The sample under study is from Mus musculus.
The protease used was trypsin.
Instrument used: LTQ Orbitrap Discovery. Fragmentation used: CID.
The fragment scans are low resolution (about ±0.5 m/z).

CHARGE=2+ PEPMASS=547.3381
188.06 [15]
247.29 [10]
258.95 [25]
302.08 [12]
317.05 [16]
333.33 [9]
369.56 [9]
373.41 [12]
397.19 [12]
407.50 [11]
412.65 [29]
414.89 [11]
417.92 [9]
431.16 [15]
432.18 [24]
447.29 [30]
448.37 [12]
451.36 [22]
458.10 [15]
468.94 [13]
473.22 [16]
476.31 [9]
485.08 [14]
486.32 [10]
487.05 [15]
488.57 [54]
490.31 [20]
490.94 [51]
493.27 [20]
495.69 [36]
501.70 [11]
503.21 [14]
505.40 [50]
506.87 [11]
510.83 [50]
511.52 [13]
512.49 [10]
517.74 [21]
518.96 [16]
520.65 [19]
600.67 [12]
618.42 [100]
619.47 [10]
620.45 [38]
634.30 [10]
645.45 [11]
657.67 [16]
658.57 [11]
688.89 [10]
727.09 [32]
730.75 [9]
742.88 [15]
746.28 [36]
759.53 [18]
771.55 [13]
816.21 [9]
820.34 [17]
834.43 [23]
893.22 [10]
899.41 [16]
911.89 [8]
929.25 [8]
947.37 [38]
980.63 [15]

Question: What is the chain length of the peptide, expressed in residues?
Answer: Length: 10 residues.

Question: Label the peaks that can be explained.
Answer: 618.42 [y6], 490.94 [y9^2], 505.40 [y5], 947.37 [b9], 746.28 [y7], 447.29 [y8^2], 834.43 [b8], 980.63 [y9], 458.10 [b4-H2O], 619.47 [y6 isotope], 476.31 [b4]

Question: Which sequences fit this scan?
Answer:
* LSFKLSSALK | secure

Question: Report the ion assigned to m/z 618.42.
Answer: Peak m/z 618.42 -> y6: the last 6 residues (LSSALK), charge 1+.